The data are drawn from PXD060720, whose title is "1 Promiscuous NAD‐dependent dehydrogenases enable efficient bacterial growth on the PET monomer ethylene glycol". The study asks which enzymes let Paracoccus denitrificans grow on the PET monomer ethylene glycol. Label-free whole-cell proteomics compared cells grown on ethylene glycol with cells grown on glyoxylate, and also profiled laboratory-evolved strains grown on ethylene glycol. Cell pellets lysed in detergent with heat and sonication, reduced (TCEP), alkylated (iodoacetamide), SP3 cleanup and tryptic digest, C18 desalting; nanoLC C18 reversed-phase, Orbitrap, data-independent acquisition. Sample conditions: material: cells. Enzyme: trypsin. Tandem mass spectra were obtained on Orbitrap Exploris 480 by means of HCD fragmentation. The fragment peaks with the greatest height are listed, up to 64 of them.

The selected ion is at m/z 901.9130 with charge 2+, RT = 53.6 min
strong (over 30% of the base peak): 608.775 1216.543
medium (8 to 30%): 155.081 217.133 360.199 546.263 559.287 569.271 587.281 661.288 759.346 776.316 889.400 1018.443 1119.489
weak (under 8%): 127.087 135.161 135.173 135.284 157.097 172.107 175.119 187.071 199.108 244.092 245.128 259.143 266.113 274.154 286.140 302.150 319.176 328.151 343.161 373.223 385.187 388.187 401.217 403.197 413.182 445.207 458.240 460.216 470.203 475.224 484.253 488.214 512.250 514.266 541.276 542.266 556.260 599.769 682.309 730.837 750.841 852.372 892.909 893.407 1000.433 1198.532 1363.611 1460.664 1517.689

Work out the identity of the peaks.
175.12 is y1 +R, 360.20 is y3 +GQ, 475.22 is y4 +D, 546.26 is y5 +A, 661.29 is y6 +D, 776.32 is y7 +D, 889.40 is y8 +L, 445.21 is y8^2+, 1018.44 is y9 +E, 1119.49 is y10 +T, 1216.54 is y11 +P, 608.78 is y11^2+, 1363.61 is y12 +F, 682.31 is y12^2+, 1460.66 is y13 +P, 730.84 is y13^2+, 1517.69 is y14 +G, 759.35 is y14^2+, 852.37 is y16^2+ +GE, 157.10 is b2 +VG, 286.14 is b3 +E, 343.16 is b4 +G, 587.28 is b6 +PF, 1000.43 is y9-18, 1198.53 is y11-18, 599.77 is y11-18^2+, 569.27 is b6-18, 559.29 is a6, 892.91 is p-18^2+, 893.41 is p-17^2+, 127.09 is int(GP-28), 155.08 is int(GP), 187.07 is int(GE), 199.11 is int(PT), 217.13 is int(PF-28), 244.09 is int(GEG), 245.13 is int(PF), 302.15 is int(GPF), 328.15 is int(PTE), 556.26 is int(PTELD)

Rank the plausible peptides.
1. VGEGPFPTELDDADGQR, 0.99

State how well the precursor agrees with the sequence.
The deviation from the calculated m/z of 901.9132 is -0.2 ppm.

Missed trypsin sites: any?
The peptide contains none.

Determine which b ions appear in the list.
b2, b3, b4 and b6.

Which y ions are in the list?
y1, y3, y4, y5, y6, y7, y8, y9, y10, y11, y12, y13, y14 and y16.